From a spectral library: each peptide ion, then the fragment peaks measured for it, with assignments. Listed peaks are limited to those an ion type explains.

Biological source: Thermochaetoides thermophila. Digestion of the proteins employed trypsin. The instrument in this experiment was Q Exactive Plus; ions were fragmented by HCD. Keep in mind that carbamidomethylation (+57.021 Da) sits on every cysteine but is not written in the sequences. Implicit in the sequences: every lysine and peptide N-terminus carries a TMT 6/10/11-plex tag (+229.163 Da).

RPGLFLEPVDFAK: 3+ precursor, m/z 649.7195
	120.08 / 33 "immonium F"
	169.13 / 19 "internal PV-CO"
	197.13 / 10 "internal PV"
	230.17 / 42 "whole tag"
	312.15 / 14 "internal PVD"
	376.27 / 55 "y1"
	386.27 / 8 "b1"
	400.75 / 12 "b5++"
	447.31 / 42 "y2"
	453.27 / 16 "y6++"
	457.29 / 27 "b6++"
	521.81 / 100 "b7++"
	570.34 / 49 "b8++"
	594.38 / 57 "y3"
	619.88 / 14 "b9++"
	636.40 / 9 "b4-NH3"
	643.72 / 10 "precursor-H2O+++"
	677.39 / 62 "b10++"
	709.41 / 93 "y4"
	772.50 / 7 "a5"
	783.47 / 15 "b5-NH3"
	800.50 / 13 "b5"
	808.48 / 28 "y5"
	885.59 / 15 "a6"
	905.53 / 73 "y6"
	913.58 / 16 "b6"
	1014.63 / 26 "a7"
	1025.60 / 10 "b7-NH3"
	1034.57 / 10 "y7"
	1042.62 / 54 "b7"
	1353.77 / 10 "b10"
P(correct): 99%